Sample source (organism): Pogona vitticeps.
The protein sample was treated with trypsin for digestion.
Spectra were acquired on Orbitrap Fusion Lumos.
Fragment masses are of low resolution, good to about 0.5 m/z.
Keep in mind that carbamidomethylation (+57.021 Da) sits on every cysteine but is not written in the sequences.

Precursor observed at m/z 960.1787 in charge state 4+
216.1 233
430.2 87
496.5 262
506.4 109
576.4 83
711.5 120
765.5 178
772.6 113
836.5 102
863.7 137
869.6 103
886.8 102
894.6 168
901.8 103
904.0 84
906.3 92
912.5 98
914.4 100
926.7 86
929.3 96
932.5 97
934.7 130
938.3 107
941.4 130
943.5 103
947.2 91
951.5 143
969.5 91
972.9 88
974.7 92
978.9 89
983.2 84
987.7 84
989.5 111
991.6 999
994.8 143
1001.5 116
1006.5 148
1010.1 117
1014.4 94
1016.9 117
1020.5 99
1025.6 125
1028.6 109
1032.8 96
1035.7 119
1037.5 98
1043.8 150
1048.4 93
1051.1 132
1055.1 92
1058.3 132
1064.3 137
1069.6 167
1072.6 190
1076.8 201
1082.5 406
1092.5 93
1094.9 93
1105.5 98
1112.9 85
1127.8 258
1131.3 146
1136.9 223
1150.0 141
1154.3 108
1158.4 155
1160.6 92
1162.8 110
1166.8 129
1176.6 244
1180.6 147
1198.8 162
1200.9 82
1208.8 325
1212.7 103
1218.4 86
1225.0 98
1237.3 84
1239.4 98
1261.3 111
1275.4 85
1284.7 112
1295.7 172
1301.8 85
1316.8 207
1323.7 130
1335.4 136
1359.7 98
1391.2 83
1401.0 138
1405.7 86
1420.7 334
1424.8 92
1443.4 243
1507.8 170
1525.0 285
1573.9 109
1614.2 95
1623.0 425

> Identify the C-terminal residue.
That is arginine (R).

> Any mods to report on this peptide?
Nope.

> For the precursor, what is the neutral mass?
Take the m/z, subtract 1.00728, multiply what remains by 4, and you get 3836.686 Da.

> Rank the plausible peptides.
SQSGAYPVYSETGDNKHMSYQSPFGQPECVSPFR [confident]

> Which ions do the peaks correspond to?
216.1 b2
496.5 y8²⁺
506.4 y4
765.5 y6
894.6 y7
991.6 y8
1020.5 b19²⁺
1082.5 y28³⁺
1176.6 y10
1198.8 y20²⁺
1284.7 y22²⁺
1323.7 y11
1335.4 y23²⁺
1420.7 y12
1443.4 y25²⁺
1507.8 y13
1525.0 y26²⁺
1623.0 y28²⁺